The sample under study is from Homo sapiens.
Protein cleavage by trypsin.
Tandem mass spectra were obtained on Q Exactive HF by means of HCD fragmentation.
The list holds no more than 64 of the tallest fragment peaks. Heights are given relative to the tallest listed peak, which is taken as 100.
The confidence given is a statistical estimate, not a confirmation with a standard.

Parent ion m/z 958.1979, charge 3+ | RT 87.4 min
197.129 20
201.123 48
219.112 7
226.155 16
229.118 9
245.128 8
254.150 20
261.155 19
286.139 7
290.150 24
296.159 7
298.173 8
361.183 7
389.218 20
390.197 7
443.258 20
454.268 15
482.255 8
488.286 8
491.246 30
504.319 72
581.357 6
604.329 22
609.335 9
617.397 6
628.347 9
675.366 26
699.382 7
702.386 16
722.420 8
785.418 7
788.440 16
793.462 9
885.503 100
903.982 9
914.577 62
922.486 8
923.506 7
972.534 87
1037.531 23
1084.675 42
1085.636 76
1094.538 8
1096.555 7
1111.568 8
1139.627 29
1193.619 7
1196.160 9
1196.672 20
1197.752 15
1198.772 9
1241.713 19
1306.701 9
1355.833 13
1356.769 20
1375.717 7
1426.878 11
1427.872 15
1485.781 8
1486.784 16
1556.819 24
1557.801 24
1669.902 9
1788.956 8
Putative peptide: DLGPVISTGLLHLAEDGVLSPLALTEGGK
Estimated confidence: very strong
Molecular formula: C128H214N32O42
Calculated monoisotopic mass: 2871.5593 Da
Precursor mass error: +4.4 ppm
From protein: Ubiquitin carboxyl-terminal hydrolase BAP1 (BAP1, Q92560)
Position in protein: 552-580
Taxon: Homo sapiens
Observed mass: 2871.572 Da
Order not shown by the fragments: D1-L2, P4-V5, S7-L11, E15-D16, G17-L19, G27-K29
Marked peaks:
mz,ion
197.129,internal PV
201.123,a(2)
229.118,b(2)
254.150,internal GPV
261.155,y(3)
286.139,b(3)
298.173,internal LSP
390.197,y(4)
443.258,y(9)^2+
454.268,a(5)
482.255,b(5)
491.246,y(5)
604.329,y(6)
675.366,y(7)
788.440,y(8)
885.503,y(9)
903.982,y(18)^2+
972.534,y(10)
1139.627,y(23)^2+
1196.160,y(24)^2+
1196.672,y(24)^2+ M+1
1241.713,y(13)
1306.701,b(26)^2+
1485.781,y(15)
1556.819,y(16)
1669.902,y(17)
1788.956,y(18)-18